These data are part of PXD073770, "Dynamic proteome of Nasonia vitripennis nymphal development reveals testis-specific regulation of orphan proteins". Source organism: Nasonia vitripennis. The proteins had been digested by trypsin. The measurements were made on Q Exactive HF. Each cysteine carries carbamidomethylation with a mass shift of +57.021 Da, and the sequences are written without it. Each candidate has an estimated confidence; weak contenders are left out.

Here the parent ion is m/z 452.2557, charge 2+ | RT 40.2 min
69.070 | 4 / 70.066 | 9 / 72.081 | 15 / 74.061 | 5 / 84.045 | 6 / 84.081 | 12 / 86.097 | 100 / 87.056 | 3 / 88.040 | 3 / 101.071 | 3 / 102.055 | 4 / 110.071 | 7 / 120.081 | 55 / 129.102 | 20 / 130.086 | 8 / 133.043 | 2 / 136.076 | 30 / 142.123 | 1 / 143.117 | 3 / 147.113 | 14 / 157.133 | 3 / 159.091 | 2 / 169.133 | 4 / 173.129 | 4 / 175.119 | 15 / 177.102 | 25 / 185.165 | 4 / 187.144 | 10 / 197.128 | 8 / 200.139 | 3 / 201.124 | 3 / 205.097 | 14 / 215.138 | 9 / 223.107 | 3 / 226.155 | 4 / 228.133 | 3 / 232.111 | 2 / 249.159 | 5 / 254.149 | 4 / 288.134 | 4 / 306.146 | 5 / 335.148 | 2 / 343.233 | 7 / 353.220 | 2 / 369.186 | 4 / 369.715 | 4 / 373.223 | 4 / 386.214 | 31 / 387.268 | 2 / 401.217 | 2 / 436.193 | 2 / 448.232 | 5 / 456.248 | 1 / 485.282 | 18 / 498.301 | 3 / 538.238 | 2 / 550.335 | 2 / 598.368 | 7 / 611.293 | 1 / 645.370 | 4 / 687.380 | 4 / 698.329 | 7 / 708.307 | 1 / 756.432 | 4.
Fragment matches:
70.066  imm P
72.081  imm V
74.061  imm T
86.097  imm L/I
87.056  imm N
120.081  imm F
169.133  internal VP-28
175.119  y1
177.102  a2
187.144  internal TL-28
197.128  internal VP
205.097  b2
215.138  internal TL
288.134  b3-18
306.146  b3
369.186  y3-17
369.715  y7-18^2
386.214  y3
401.217  b4-18
485.282  y4
598.368  y5
756.432  y7
Proposed sequence: FGTLVPNR (very strong)
Modified residues: none | Chemical formula: C41H66N12O11 | Intensity explained: 63% | Neutral mass: 902.497 Da | Order taken from the database: P6-N7